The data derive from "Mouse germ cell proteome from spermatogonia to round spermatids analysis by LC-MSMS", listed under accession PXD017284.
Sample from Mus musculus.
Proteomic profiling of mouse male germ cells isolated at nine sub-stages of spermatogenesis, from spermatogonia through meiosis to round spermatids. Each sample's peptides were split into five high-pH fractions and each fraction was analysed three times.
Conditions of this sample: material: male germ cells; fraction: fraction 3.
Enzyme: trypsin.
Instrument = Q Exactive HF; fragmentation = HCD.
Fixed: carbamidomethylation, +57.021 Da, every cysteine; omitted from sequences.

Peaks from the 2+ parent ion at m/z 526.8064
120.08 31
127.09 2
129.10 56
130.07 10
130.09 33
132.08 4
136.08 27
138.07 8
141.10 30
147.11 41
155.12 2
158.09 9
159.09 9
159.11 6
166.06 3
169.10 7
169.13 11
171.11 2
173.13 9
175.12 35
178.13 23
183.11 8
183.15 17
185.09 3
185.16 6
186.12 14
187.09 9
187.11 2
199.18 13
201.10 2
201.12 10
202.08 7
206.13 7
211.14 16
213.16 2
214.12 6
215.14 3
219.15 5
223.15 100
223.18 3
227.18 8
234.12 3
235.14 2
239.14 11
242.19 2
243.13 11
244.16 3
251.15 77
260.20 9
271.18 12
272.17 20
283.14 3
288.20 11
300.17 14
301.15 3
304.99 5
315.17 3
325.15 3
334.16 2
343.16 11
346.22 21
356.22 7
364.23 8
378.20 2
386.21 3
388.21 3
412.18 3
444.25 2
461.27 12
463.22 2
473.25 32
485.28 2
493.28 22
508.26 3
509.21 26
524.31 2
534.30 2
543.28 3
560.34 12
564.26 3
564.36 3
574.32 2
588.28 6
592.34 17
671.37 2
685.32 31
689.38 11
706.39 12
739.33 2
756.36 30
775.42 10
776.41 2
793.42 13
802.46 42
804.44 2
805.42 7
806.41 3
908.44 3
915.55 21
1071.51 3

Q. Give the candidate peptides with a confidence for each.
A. HLLEVNSLK (0.99)

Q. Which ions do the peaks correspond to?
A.
| m/z | ion |
|---|---|
| 129.10 | y1-18 |
| 130.09 | y1-17 |
| 147.11 | y1 |
| 223.15 | a2 |
| 242.19 | y2-18 |
| 251.15 | b2 |
| 260.20 | y2 |
| 283.14 | internal-VNS-18 |
| 301.15 | internal-VNS |
| 315.17 | internal-NSL |
| 346.22 | b3-18 |
| 356.22 | internal-LLE |
| 364.23 | b3 |
| 388.21 | b7-18^2 |
| 444.25 | y4-17 |
| 461.27 | y4 |
| 493.28 | b4 |
| 560.34 | y5 |
| 592.34 | b5 |
| 671.37 | y6-18 |
| 689.38 | y6 |
| 706.39 | b6 |
| 775.42 | b7-18 |
| 793.42 | b7 |
| 802.46 | y7 |
| 915.55 | y8 |

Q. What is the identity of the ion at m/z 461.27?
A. The m/z 461.27 peak is y4, meaning the last 4 residues (NSLK), charge 1+.